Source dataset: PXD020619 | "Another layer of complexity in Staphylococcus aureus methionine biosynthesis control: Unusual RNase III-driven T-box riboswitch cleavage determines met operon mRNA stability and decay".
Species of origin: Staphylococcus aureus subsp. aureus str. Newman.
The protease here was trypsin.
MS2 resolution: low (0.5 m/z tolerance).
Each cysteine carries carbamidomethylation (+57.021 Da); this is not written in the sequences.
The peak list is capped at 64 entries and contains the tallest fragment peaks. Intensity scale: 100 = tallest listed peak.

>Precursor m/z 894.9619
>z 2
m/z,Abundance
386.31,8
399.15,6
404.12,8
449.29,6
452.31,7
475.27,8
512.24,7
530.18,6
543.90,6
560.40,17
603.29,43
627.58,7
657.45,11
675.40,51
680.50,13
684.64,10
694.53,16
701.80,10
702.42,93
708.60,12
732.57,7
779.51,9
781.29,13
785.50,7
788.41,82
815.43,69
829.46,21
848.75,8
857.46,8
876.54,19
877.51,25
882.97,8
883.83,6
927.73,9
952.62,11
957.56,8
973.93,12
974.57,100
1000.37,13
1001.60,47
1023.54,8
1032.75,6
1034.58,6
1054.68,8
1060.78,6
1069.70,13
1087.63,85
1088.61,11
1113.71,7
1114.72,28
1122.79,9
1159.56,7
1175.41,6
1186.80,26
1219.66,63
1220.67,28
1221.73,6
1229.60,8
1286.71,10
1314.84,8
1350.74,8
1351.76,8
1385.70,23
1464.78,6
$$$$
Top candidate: (+26.02)-LGYDQVLWLDGVEQK, very likely
Mods: an acetaldehyde adduct on the N-terminus
Error: -0.1 ppm
Matched intensity: 62%
Backbone bonds with an ion: 9 of 14
Protein: Probable branched-chain-amino-acid aminotransferase (ilvE, P63512)
Residues: 214-228
Precursor neutral mass: 1787.909 Da
Order not shown by the fragments: L1-D4, E13-K15
Fragment matches: 386.31 [y3-H2O], 475.27 [b4], 560.40 [y5], 603.29 [b5], 657.45 [y6-H2O], 675.40 [y6], 702.42 [b6], 788.41 [y7], 815.43 [b7], 957.56 [y8-NH3], 974.57 [y8], 1001.60 [b8], 1069.70 [y9-H2O], 1087.63 [y9], 1088.61 [y9 isotope], 1114.72 [b9], 1186.80 [y10], 1229.60 [b10], 1286.71 [b11], 1314.84 [y11], 1385.70 [b12]